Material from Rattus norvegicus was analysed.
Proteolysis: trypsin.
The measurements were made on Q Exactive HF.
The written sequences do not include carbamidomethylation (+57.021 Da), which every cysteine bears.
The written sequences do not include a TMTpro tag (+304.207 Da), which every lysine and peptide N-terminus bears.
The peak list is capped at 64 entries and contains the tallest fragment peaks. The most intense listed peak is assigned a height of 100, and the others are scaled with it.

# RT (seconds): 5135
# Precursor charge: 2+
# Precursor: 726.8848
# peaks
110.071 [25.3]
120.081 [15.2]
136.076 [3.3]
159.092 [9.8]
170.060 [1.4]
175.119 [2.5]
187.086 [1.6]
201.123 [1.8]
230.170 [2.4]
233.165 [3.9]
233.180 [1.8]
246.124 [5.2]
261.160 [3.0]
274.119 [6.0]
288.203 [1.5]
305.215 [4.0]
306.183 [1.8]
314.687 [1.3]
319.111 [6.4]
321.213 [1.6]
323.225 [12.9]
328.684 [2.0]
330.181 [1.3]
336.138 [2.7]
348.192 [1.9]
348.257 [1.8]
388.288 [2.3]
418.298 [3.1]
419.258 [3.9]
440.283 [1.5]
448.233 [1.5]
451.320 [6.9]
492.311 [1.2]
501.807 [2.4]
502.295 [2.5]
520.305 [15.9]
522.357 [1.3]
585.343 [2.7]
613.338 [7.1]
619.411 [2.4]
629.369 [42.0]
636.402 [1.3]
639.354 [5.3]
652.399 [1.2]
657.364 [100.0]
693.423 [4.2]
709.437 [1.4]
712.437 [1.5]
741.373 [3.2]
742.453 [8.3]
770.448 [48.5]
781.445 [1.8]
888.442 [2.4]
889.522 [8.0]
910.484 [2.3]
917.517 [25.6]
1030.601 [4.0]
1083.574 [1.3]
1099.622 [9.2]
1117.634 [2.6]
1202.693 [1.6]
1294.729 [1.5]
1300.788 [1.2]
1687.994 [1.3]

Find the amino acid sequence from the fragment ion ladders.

The precursor appears at m/z 726.8848 with charge 2+; its neutral mass is 1451.755 Da.

b series, N-terminal end first, starting from the mass of a proton (1.007):
b1 419.258: +418.251 = N with the terminal +304.21
b2 520.305: +101.047 = T
b3 657.364: +137.059 = H
b4 770.448: +113.084 = L/I
b5 917.517: +147.069 = F
b6 1030.601: +113.084 = L/I
b7 1117.634: +87.033 = S
The last b ion falls 317.12 short of MH+ minus water, which corresponds to possibly M + W (order not shown)

Partial sequence: NTHLFLS<317.12>. Any L could be I.

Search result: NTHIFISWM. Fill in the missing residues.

317.12 = WM (calculated 317.120)
The peptide's calculated mass is 1451.756 Da.

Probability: 99%
Ion assignments:
110.071	H immonium
120.081	F immonium
159.092	W immonium
201.123	internal IS
233.165	internal IF-CO
246.124	internal SW-CO
261.160	internal IF
274.119	internal SW
305.215	intact tag
330.181	internal FIS-H2O
336.138	y2
348.192	internal FIS
419.258	b1
492.311	a2
502.295	b2-H2O
520.305	b2
629.369	a3
639.354	b3-H2O
657.364	b3
742.453	a4
770.448	b4
889.522	a5
917.517	b5
1030.601	b6
1099.622	b7-H2O
1117.634	b7